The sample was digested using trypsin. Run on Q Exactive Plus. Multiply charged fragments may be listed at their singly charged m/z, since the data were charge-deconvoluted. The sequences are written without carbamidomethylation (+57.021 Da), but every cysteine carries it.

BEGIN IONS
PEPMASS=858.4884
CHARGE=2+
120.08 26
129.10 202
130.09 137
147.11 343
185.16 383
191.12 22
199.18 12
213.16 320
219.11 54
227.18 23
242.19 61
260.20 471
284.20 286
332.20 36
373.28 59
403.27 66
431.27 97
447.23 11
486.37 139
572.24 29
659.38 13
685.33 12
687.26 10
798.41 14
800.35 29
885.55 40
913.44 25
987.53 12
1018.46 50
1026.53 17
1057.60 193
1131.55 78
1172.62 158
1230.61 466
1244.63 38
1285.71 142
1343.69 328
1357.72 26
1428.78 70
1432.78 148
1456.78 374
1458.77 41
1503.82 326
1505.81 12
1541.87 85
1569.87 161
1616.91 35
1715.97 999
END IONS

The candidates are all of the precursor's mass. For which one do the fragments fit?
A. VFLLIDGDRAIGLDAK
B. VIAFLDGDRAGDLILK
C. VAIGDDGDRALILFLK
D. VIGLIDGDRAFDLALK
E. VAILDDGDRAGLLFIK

Answer: B (VIAFLDGDRAGDLILK).

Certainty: 99%
Fragment annotation:
- 147.11: y1
- 260.20: y2
- 373.28: y3
- 486.37: y4
- 885.55: y8
- 1057.60: y10
- 1172.62: y11
- 1285.71: y12
- 1432.78: y13
- 1503.82: y14
- 1616.91: y15
- 213.16: b2
- 284.20: b3
- 431.27: b4
- 659.38: b6
- 987.53: b9
- 1230.61: b12
- 1343.69: b13
- 1456.78: b14
- 1569.87: b15
- 129.10: y1-H2O
- 130.09: y1-NH3
- 242.19: y2-H2O
- 185.16: a2
- 403.27: a4
- 1428.78: a14
- 1541.87: a15
- 1715.97: precursor
- 191.12: internal AF-CO
- 199.18: internal LI-CO
- 219.11: internal AF
- 227.18: internal LI
- 332.20: internal IAF
- 447.23: internal AFLD
- 120.08: Imm-F